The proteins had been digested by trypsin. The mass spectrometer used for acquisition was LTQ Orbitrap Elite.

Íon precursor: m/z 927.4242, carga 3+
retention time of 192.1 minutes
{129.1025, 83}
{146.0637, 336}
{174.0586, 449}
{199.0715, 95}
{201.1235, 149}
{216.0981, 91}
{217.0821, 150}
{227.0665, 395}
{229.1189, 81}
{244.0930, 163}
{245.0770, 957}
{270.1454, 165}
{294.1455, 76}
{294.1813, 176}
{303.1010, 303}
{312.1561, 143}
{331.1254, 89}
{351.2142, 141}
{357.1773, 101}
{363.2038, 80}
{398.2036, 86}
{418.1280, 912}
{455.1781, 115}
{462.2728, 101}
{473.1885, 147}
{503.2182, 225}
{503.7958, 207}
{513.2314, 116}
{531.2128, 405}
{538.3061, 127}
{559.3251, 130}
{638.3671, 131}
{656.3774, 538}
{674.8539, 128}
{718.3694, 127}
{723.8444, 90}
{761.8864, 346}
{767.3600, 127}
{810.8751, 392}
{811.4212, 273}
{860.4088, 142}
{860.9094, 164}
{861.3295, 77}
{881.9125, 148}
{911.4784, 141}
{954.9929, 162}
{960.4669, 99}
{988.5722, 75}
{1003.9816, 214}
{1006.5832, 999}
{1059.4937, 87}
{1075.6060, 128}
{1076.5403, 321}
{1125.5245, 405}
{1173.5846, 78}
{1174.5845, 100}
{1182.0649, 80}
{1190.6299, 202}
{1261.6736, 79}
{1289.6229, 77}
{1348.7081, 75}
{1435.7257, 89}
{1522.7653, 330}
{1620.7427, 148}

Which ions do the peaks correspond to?
y_1-H2O at 129.1025, a_1 at 146.0637, b_1 at 174.0586, int. SL at 201.1235, int. QS at 216.0981, int. ED-CO at 217.0821, int. ED-H2O at 227.0665, int. DI at 229.1189, int. DQ at 244.0930, int. ED at 245.0770, y_2 at 294.1813, b_2 at 303.1010, int. DQS at 331.1254, int. PPR at 351.2142, int. IDQ at 357.1773, int. PPPA at 363.2038, b_3 at 418.1280, y_4 at 462.2728, int. EDID at 473.1885, a_4 at 503.2182, y_9²⁺ at 503.7958, b_4 at 531.2128, y_10-H3PO4²⁺ at 538.3061, y_5 at 559.3251, y_6 at 656.3774, y_13-H3PO4²⁺ at 674.8539, y_14-H3PO4²⁺ at 718.3694, y_13²⁺ at 723.8444, y_15-H3PO4²⁺ at 761.8864, y_14²⁺ at 767.3600, y_15²⁺ at 810.8751, y_16-H3PO4²⁺ at 811.4212, y_16²⁺ at 860.4088, y_16²⁺+i at 860.9094, b_7 at 861.3295, y_18-H3PO4²⁺ at 911.4784, y_19-H3PO4²⁺ at 954.9929, y_18²⁺ at 960.4669, y_19²⁺ at 1003.9816, y_9 at 1006.5832, y_20-NH3²⁺ at 1059.4937, y_10-H3PO4 at 1075.6060, y_21-H3PO4²⁺ at 1076.5403, y_21²⁺ at 1125.5245, y_10 at 1173.5846, y_10+i at 1174.5845, y_22²⁺ at 1182.0649, y_11-H3PO4 at 1190.6299, y_12-H3PO4 at 1261.6736, y_13-H3PO4 at 1348.7081, y_14-H3PO4 at 1435.7257, y_15-H3PO4 at 1522.7653, y_15 at 1620.7427

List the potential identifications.
  (ac)-MEDIDQSSLVSSSADS(ph)PPRPPPAFK (99%)

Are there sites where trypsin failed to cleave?
It has none.

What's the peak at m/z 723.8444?
m/z 723.8444 = y_13²⁺; the last 13 residues (SADSPPRPPPAFK), charge 2+.